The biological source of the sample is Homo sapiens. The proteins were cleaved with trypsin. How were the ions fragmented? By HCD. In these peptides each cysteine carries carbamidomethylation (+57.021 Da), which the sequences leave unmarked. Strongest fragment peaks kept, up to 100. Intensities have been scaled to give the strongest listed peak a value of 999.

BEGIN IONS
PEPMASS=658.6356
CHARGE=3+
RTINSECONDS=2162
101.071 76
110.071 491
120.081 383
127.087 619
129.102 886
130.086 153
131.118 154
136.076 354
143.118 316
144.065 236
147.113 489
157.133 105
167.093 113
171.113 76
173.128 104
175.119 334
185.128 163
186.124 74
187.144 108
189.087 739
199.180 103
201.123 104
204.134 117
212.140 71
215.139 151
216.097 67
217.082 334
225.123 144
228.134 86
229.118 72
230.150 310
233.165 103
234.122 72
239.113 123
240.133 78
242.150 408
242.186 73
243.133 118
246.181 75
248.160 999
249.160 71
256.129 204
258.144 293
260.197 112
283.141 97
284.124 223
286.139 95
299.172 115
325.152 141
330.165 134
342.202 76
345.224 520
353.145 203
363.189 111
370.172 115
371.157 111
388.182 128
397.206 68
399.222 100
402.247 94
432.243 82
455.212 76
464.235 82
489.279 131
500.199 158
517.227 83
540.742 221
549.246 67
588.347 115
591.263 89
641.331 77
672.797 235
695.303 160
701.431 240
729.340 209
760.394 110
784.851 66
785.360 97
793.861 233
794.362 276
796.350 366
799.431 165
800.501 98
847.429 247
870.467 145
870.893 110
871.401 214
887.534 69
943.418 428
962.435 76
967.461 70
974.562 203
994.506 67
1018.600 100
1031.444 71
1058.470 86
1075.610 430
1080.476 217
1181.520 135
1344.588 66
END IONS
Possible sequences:
- (+43.01)-DTKEIYTHFTCATDTK: 0.90
- DTK(+43.01)EIYTHFTCATDTK: 0.10
The doubt is over which residue is modified.
Mods: carbamylation on the N-terminus
Precursor mass error: +0.7 ppm
Bonds covered: 12 of 15
Precursor neutral mass: 1972.885 Da
Peak identities (best match): 147.113: y(1); 248.160: y(2); 363.189: y(3); 464.235: y(4); 695.303: y(6); 796.350: y(7); 943.418: y(8); 1080.476: y(9); 540.742: y(9) 2+; 1181.520: y(10); 591.263: y(10) 2+; 1344.588: y(11); 672.797: y(11) 2+; 729.340: y(12) 2+; 793.861: y(13) 2+; 388.182: b(3); 517.227: b(4); 129.102: y(1)-H2O; 130.086: y(1)-NH3; 230.150: y(2)-H2O; 784.851: y(13)-H2O 2+; 370.172: b(3)-H2O; 371.157: b(3)-NH3; 500.199: b(4)-NH3; 549.246: int. YTHF; 110.071: Imm-H; 120.081: Imm-F; 136.076: Imm-Y; 794.362: y(13) 2+ isotope